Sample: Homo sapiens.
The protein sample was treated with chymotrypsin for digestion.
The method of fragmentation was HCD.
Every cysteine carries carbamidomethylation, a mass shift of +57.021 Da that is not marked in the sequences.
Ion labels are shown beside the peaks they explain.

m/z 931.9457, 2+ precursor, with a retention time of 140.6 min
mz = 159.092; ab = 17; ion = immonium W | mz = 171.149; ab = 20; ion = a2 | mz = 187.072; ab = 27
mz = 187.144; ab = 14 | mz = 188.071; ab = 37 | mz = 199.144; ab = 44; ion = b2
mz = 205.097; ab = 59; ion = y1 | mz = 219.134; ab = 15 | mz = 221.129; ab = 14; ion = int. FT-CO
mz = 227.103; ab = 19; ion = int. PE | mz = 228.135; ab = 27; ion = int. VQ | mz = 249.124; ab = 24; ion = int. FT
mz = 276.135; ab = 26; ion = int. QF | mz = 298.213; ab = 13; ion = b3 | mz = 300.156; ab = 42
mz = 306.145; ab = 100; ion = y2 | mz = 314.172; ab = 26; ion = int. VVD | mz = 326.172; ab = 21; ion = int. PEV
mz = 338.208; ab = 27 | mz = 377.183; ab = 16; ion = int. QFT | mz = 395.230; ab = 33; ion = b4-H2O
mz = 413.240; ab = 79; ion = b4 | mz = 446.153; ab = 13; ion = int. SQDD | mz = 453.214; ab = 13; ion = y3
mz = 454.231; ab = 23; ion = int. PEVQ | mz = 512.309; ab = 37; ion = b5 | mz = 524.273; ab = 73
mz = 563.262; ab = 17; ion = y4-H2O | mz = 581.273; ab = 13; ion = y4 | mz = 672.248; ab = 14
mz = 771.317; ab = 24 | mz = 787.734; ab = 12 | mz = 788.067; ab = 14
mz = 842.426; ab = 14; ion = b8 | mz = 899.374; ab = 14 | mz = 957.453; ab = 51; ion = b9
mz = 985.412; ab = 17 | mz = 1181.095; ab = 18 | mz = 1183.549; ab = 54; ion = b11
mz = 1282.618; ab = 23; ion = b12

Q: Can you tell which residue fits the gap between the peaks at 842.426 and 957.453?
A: The gap is 115.027, which matches aspartate (D), residue mass 115.027.

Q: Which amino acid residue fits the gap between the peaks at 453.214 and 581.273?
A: Gap 128.059: glutamine (Q), residue mass 128.059.

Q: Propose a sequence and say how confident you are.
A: VVVDVSQDDPEVQFTW
Posterior probability: 99%

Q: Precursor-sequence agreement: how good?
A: Theoretical m/z = 931.9440, thus error = +1.8 ppm.